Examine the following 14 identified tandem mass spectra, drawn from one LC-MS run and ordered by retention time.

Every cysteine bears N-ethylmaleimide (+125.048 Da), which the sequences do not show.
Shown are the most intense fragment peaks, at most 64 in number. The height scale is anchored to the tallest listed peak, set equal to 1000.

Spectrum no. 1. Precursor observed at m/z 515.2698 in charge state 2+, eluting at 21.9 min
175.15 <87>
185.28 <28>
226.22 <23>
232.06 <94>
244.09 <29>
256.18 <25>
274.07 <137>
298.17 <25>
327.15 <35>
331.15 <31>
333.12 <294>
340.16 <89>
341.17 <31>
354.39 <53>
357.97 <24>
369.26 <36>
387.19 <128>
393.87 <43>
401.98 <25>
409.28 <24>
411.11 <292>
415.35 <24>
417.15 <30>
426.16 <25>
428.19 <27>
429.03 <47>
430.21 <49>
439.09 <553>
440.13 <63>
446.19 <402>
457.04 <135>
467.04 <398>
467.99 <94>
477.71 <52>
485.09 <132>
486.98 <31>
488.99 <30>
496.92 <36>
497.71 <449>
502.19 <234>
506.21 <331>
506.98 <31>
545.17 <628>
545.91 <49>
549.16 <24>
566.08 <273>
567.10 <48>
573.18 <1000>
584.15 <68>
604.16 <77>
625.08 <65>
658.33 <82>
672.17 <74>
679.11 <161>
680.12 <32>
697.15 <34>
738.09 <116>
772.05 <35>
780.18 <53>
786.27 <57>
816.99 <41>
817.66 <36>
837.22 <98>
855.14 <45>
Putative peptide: ENNVADIVR (very high, 99%)
Calculated monoisotopic mass: 1028.5251 Da
Cleavages seen: 7 of 8
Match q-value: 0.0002
Observed mass: 1028.525 Da
Peaks accounted for: 175.15 = y1, 244.09 = b2, 274.07 = y2, 340.16 = b3-18, 357.97 = b3, 387.19 = y3, 439.09 = b4-18, 457.04 = b4, 485.09 = y4-17, 502.19 = y4, 506.21 = precursor-18(2+), 573.18 = y5, 625.08 = b6-18, 672.17 = y6, 738.09 = b7-18, 786.27 = y7, 837.22 = b8-18

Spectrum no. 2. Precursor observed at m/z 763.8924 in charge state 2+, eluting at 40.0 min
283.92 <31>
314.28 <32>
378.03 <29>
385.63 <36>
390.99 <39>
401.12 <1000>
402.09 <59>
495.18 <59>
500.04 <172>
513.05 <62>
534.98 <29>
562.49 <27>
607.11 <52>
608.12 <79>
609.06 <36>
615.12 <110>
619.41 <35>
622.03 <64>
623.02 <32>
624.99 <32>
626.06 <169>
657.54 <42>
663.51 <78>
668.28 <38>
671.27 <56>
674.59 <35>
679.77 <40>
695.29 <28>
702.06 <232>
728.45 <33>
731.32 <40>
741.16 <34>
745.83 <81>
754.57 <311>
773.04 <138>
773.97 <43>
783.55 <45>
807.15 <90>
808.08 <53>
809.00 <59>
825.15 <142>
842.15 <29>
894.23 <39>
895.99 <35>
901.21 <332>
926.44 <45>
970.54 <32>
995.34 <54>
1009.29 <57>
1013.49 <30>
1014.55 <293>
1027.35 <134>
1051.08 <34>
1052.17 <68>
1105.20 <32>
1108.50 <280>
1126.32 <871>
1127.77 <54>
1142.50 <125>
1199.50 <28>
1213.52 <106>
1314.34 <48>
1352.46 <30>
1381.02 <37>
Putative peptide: EAIAQIQASDVPER (very high, 99%)
Calculated monoisotopic mass: 1525.7736 Da
Cleavages seen: 10 of 13
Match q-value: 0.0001
Observed mass: 1525.770 Da
Peaks accounted for: 401.12 = y3, 402.09 = y3 13C, 495.18 = b5-18, 500.04 = y4, 513.05 = b5, 607.11 = y11(2+), 608.12 = b6-18, 615.12 = y5, 626.06 = b6, 702.06 = y6, 754.57 = precursor-18(2+), 773.04 = y7, 773.97 = y7 13C, 807.15 = b8-18, 825.15 = b8, 894.23 = b9-18, 901.21 = y8, 1009.29 = b10-18, 1014.55 = y9, 1027.35 = b10, 1108.50 = b11-18, 1126.32 = b11, 1142.50 = y10, 1213.52 = y11, 1352.46 = b13

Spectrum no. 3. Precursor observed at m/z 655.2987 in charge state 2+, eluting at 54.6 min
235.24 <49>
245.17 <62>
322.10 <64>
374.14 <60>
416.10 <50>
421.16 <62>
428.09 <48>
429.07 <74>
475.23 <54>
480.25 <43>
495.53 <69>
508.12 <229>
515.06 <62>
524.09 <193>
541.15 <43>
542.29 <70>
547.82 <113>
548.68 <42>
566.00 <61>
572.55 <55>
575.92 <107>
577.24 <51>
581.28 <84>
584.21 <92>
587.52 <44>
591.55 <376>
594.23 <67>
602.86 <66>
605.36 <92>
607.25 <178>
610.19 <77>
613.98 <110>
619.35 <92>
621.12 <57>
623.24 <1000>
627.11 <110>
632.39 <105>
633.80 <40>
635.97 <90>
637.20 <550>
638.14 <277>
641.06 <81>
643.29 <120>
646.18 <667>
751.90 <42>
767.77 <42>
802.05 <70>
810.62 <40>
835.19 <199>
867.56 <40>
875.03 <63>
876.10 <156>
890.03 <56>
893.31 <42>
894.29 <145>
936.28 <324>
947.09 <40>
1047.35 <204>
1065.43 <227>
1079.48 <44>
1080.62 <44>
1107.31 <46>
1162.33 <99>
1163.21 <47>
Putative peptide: M[Oxidation]PETCVSVFR (very high, 99%)
Calculated monoisotopic mass: 1308.5842 Da
Cleavages seen: 8 of 9
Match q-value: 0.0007
From protein: Pancreatic secretory granule membrane major glycoprotein GP2 (Gp2, Q9D733)
Protein's organism: Mus musculus
Observed mass: 1308.583 Da
Peaks accounted for: 322.10 = y2, 374.14 = b3, 421.16 = y3, 475.23 = b4, 508.12 = y4, 524.09 = y8-18(2+), 607.25 = y5, 646.18 = precursor-18(2+), 802.05 = b6, 835.19 = y6, 936.28 = y7, 1047.35 = y8-18, 1065.43 = y8, 1107.31 = a9, 1162.33 = y9, 1163.21 = y9 13C

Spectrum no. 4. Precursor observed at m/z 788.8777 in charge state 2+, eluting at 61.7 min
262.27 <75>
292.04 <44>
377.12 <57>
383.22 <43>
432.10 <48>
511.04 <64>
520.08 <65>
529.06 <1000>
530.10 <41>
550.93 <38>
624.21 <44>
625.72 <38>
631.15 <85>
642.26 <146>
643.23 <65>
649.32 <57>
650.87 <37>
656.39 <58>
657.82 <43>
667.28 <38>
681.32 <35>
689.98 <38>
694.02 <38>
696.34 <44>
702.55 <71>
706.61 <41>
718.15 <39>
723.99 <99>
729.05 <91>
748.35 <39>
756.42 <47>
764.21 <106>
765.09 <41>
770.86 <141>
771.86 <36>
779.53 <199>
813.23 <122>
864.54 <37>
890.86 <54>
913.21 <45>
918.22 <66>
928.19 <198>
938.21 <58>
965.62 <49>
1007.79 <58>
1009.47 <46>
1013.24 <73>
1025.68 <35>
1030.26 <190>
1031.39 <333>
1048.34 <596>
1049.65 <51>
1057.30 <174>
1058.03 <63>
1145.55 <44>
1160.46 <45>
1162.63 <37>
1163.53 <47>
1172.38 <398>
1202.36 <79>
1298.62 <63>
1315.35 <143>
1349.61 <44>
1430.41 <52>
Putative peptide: AGYLDEDGNLPGIDK (very high, 99%)
Calculated monoisotopic mass: 1575.7417 Da
Cleavages seen: 11 of 14
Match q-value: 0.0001
Observed mass: 1575.741 Da
Peaks accounted for: 292.04 = b3, 377.12 = a4, 432.10 = y4, 511.04 = y5-18, 520.08 = b5, 529.06 = y5, 530.10 = y5 13C, 624.21 = y6-18, 631.15 = b6-18, 642.26 = y6, 649.32 = b6, 756.42 = y7, 764.21 = b7, 765.09 = b7 13C, 779.53 = precursor-18(2+), 813.23 = y8, 918.22 = b9-17, 928.19 = y9, 1030.26 = b10-18, 1031.39 = b10-17, 1048.34 = b10, 1057.30 = y10, 1145.55 = b11, 1172.38 = y11, 1202.36 = b12, 1315.35 = b13

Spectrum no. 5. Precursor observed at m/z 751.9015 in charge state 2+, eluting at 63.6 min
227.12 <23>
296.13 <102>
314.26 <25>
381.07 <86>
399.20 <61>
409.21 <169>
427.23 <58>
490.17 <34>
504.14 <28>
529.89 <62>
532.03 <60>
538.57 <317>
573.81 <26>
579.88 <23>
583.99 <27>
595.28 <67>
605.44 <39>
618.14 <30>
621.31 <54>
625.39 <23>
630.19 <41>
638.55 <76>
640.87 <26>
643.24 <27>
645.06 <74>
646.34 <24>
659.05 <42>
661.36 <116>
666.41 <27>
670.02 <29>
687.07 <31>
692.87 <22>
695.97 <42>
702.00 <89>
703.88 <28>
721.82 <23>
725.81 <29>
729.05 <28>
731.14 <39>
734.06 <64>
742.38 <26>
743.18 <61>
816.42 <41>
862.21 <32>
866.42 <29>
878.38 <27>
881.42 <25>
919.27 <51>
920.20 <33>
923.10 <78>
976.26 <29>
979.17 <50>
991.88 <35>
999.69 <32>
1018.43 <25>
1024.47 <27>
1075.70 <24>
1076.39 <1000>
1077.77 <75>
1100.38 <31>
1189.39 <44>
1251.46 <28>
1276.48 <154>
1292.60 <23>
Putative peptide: IISLPYNGIENNR (very high, 99%)
Calculated monoisotopic mass: 1501.7889 Da
Cleavages seen: 8 of 12
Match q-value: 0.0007
Observed mass: 1501.788 Da
Peaks accounted for: 227.12 = b2, 296.13 = b3-18, 399.20 = a4, 409.21 = b4-18, 427.23 = b4, 532.03 = y4, 538.57 = y9(2+), 645.06 = y5, 702.00 = y6, 979.17 = y8, 1076.39 = y9, 1100.38 = b10, 1189.39 = y10, 1276.48 = y11

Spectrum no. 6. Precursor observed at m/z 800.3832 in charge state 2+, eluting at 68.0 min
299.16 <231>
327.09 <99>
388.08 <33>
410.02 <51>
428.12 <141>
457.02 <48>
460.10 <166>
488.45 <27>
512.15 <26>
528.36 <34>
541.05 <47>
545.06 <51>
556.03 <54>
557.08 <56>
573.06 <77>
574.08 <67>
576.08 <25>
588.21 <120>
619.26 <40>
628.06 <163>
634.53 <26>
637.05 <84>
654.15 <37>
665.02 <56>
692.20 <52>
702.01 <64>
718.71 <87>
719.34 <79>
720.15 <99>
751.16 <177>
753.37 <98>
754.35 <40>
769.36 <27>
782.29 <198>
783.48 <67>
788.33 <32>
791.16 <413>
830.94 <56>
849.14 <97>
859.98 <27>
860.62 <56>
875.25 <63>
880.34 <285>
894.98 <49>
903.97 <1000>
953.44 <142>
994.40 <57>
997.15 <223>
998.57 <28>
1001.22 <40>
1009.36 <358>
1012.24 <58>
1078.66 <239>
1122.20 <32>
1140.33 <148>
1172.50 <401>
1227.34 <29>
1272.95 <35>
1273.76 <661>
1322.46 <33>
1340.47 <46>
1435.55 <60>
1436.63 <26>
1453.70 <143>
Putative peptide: YYTYEEYQSLIK (very high, 99%)
Calculated monoisotopic mass: 1598.7504 Da
Cleavages seen: 11 of 11
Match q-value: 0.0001
Observed mass: 1598.752 Da
Peaks accounted for: 299.16 = a2, 327.09 = b2, 410.02 = b3-18, 428.12 = b3, 460.10 = y4, 573.06 = b4-18, 588.21 = y5, 637.05 = y10(2+), 692.20 = a5, 702.01 = b5-18, 718.71 = y11(2+), 720.15 = b5, 751.16 = y6, 791.16 = precursor-18(2+), 849.14 = b6, 880.34 = y7, 994.40 = b7-18, 1009.36 = y8, 1012.24 = b7, 1122.20 = b8-18, 1140.33 = b8, 1172.50 = y9, 1227.34 = b9, 1273.76 = y10, 1322.46 = b10-18, 1340.47 = b10, 1435.55 = b11-18, 1453.70 = b11

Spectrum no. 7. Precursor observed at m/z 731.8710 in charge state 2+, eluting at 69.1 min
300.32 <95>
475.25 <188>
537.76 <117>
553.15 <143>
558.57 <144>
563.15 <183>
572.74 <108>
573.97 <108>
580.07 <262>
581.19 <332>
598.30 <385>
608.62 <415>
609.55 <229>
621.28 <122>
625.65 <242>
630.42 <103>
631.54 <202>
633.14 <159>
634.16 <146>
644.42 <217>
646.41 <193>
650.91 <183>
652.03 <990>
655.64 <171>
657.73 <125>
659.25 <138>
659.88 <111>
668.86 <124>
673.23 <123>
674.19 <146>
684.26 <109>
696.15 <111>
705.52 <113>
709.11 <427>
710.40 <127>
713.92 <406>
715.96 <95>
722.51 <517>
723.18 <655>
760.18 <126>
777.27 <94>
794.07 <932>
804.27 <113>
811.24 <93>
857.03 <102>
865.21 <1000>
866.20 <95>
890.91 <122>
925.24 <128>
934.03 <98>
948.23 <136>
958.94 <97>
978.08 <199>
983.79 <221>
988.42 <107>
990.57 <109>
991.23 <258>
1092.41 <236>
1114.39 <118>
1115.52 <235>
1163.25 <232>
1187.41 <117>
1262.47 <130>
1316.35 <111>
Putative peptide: SLVANLAAANCYK (very high, 99%)
Calculated monoisotopic mass: 1461.7286 Da
Cleavages seen: 8 of 12
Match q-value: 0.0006
From protein: Adenosine kinase (Adk, P55264)
Protein's organism: Mus musculus
Observed mass: 1461.727 Da
Peaks accounted for: 580.07 = b6-18, 581.19 = b6-17, 598.30 = b6, 652.03 = y4, 722.51 = precursor-18(2+), 794.07 = y6, 811.24 = b9, 865.21 = y7, 866.20 = y7 13C, 925.24 = b10, 1092.41 = y9, 1163.25 = y10, 1262.47 = y11, 1316.35 = b12

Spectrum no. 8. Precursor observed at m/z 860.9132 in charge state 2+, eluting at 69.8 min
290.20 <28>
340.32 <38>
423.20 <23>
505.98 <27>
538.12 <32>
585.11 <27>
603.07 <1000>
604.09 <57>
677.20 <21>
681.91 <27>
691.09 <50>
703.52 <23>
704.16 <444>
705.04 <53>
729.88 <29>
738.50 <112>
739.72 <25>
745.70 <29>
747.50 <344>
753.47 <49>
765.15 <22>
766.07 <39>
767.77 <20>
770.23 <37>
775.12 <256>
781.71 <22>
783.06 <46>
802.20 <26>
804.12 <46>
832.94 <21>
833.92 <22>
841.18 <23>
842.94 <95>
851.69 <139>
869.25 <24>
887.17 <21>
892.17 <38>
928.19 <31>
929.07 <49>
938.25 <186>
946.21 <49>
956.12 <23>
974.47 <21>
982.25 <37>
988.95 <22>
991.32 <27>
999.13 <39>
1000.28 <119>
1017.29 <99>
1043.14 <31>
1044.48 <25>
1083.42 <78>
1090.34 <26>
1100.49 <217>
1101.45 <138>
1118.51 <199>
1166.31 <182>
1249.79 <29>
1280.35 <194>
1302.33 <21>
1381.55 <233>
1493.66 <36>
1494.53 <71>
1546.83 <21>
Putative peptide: LLLTNCYATPSEDR (very high, 99%)
Calculated monoisotopic mass: 1719.8138 Da
Cleavages seen: 10 of 13
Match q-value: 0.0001
From protein: Pancreatic secretory granule membrane major glycoprotein GP2 (Gp2, Q9D733)
Protein's organism: Mus musculus
Observed mass: 1719.812 Da
Peaks accounted for: 423.20 = b4-18, 505.98 = y4, 538.12 = b5-17, 585.11 = y5-18, 603.07 = y5, 604.09 = y5 13C, 691.09 = y11(2+), 704.16 = y6, 705.04 = y6 13C, 747.50 = y12(2+), 765.15 = b6-18, 775.12 = y7, 851.69 = precursor-18(2+), 938.25 = y8, 946.21 = b7, 1000.28 = b8-17, 1017.29 = b8, 1100.49 = b9-18, 1101.45 = b9-18 13C, 1118.51 = b9, 1166.31 = y9, 1280.35 = y10, 1302.33 = b11, 1381.55 = y11, 1494.53 = y12

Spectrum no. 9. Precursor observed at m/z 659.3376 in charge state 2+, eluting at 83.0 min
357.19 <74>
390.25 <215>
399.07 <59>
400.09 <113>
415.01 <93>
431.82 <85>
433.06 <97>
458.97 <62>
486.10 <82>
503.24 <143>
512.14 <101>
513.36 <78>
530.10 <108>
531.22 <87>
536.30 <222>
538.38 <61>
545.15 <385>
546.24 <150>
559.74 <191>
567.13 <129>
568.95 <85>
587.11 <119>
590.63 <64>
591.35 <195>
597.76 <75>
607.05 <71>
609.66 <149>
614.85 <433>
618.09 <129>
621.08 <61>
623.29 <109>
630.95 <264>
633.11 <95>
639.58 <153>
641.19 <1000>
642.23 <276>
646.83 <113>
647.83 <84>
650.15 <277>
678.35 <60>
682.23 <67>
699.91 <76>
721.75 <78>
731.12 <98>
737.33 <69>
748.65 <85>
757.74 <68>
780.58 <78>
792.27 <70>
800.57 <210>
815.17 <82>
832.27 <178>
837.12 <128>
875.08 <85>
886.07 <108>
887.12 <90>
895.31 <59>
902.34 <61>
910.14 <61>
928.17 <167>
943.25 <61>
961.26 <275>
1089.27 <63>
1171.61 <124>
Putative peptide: DIQETLDIGWK (very high, 99%)
Calculated monoisotopic mass: 1316.6612 Da
Cleavages seen: 7 of 10
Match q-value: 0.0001
Observed mass: 1316.661 Da
Peaks accounted for: 390.25 = y3, 486.10 = b4, 503.24 = y4, 545.15 = y9(2+), 587.11 = b5, 618.09 = y5, 650.15 = precursor-18(2+), 682.23 = b6-18, 731.12 = y6, 815.17 = b7, 832.27 = y7, 928.17 = b8, 943.25 = y8-18, 961.26 = y8, 1089.27 = y9

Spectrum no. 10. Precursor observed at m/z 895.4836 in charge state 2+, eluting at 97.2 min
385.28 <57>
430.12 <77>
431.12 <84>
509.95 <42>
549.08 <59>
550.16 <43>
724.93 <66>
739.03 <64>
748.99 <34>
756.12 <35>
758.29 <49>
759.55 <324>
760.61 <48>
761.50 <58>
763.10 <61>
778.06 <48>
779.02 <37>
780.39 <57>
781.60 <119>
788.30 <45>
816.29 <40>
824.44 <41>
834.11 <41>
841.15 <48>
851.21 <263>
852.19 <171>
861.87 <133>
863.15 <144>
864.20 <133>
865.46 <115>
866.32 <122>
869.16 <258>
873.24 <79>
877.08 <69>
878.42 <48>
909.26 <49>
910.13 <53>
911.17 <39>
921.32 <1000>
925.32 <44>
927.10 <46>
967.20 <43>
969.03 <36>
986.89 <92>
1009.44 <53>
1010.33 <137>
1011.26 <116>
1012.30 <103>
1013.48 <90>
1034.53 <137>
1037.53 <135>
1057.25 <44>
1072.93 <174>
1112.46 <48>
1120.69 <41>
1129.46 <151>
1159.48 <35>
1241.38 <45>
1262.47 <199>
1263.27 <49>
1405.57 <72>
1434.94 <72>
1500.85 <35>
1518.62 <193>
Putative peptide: NIQTACLPPAGTILPR (very high, 99%)
Calculated monoisotopic mass: 1788.9556 Da
Cleavages seen: 7 of 15
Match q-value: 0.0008
From protein: Chymotrypsin-like elastase family member 2A (Cela2a, P05208)
Protein's organism: Mus musculus
Observed mass: 1788.953 Da
Peaks accounted for: 739.03 = b6-17, 756.12 = b6, 781.60 = y14(2+), 824.44 = y8, 841.15 = a7, 851.21 = b7-18, 869.16 = b7, 921.32 = y9, 1034.53 = y10, 1262.47 = y11, 1263.27 = y11 13C, 1405.57 = b13, 1518.62 = b14

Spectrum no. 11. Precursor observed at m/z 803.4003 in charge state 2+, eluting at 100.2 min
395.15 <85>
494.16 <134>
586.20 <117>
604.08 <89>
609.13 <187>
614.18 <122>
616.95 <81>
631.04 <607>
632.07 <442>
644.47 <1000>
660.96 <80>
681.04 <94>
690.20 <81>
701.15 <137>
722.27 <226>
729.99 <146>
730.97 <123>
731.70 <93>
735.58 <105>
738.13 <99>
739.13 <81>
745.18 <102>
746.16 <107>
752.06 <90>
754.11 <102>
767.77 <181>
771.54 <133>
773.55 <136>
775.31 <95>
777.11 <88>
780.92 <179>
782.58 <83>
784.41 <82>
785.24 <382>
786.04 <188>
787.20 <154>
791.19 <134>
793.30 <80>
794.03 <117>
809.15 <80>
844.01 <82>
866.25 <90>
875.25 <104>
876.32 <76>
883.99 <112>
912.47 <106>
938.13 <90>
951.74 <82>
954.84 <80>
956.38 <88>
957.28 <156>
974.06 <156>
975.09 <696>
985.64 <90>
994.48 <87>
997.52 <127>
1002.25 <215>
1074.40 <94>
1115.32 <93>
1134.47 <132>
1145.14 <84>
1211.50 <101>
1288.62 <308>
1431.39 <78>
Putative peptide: SLEAACLALDVGYR (high, 90%)
Calculated monoisotopic mass: 1604.7868 Da
Cleavages seen: 6 of 13
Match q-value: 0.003
Observed mass: 1604.786 Da
Peaks accounted for: 395.15 = y3, 494.16 = y4, 609.13 = y5, 722.27 = y6, 775.31 = y7-18, 793.30 = y7, 866.25 = b8-18, 997.52 = b9, 1134.47 = y9, 1211.50 = b11

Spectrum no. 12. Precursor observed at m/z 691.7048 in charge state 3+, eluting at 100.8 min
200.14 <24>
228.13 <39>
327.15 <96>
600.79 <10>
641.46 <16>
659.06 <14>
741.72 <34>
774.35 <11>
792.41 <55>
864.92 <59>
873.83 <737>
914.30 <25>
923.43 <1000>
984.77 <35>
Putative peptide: NLVYTPHIYVVDLNIDGK (high, 90%)
Calculated monoisotopic mass: 2072.0942 Da
Cleavages seen: 5 of 17
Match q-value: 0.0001
Observed mass: 2072.093 Da
Peaks accounted for: 200.14 = a2, 228.13 = b2, 327.15 = b3, 741.72 = y13(2+), 774.35 = y7, 792.41 = y14(2+), 864.92 = y15-18(2+), 873.83 = y15(2+), 914.30 = y16-18(2+), 923.43 = y16(2+)

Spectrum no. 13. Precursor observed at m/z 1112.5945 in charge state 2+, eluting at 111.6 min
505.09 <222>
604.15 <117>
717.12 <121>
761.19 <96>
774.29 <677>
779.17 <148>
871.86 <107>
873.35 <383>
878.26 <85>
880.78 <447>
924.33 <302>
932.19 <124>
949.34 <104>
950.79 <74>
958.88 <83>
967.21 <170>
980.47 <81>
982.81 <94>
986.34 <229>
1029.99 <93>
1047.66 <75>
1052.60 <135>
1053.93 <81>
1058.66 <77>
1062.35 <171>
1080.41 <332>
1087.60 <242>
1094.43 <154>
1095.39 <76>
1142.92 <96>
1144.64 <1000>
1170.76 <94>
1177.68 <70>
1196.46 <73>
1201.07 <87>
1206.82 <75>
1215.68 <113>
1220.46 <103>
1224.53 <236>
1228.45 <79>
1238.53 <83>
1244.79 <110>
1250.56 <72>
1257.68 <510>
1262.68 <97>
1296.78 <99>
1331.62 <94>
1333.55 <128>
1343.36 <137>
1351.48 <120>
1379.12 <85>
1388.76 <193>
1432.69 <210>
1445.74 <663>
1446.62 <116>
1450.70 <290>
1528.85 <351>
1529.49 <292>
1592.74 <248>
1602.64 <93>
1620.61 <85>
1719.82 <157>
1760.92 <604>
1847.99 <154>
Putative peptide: ASAFSPAFGMIGTLVGLVNMLK (very high, 99%)
Calculated monoisotopic mass: 2223.1796 Da
Cleavages seen: 14 of 21
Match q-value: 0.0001
Observed mass: 2223.174 Da
Peaks accounted for: 505.09 = y4, 604.15 = y5 or a7, 717.12 = y6, 761.19 = b8-18, 774.29 = y7, 779.17 = b8, 873.35 = y8, 880.78 = y17(2+), 924.33 = y18(2+), 949.34 = b10-18, 967.21 = b10, 986.34 = y9, 1062.35 = b11-18, 1080.41 = b11, 1087.60 = y10, 1144.64 = y11, 1220.46 = b13-18, 1238.53 = b13, 1257.68 = y12, 1333.55 = b14-18, 1351.48 = b14, 1388.76 = y13, 1432.69 = b15-18, 1445.74 = y14, 1446.62 = y14 13C, 1450.70 = b15, 1592.74 = y15, 1602.64 = b17-18, 1620.61 = b17, 1719.82 = b18, 1760.92 = y17, 1847.99 = y18

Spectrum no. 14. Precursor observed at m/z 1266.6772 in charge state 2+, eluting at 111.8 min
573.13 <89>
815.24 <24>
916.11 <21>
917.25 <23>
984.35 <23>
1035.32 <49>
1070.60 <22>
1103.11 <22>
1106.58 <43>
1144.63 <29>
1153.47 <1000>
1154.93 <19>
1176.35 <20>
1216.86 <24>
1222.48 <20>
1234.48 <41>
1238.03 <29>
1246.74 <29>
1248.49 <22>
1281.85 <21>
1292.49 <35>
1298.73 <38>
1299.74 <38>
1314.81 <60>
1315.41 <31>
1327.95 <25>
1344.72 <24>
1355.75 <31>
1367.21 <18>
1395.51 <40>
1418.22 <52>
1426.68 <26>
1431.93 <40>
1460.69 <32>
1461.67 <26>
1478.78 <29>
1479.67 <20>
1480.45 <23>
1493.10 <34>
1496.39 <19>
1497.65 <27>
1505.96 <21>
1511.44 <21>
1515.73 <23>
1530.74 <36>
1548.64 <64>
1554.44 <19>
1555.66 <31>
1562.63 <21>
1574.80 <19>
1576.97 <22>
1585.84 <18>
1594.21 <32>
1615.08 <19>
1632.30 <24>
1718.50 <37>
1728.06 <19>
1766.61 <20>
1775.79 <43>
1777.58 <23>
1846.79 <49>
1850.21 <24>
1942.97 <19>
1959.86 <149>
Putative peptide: LMVTAAVAGGISNIQAGYEIPELSK (very high, 99%)
Calculated monoisotopic mass: 2531.3305 Da
Cleavages seen: 8 of 24
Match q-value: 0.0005
Observed mass: 2531.340 Da
Peaks accounted for: 573.13 = y5, 815.24 = y7, 984.35 = b11, 1035.32 = y9, 1106.58 = y10, 1144.63 = y23(2+), 1234.48 = y11, 1426.68 = b15, 1497.65 = b16, 1530.74 = y14-18, 1548.64 = y14, 1775.79 = y17, 1959.86 = b20

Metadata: The protease here was trypsin. For these measurements the instrument was Orbitrap Fusion Lumos and fragmentation was done by CID. Fragment masses are of low resolution, good to about 0.5 m/z.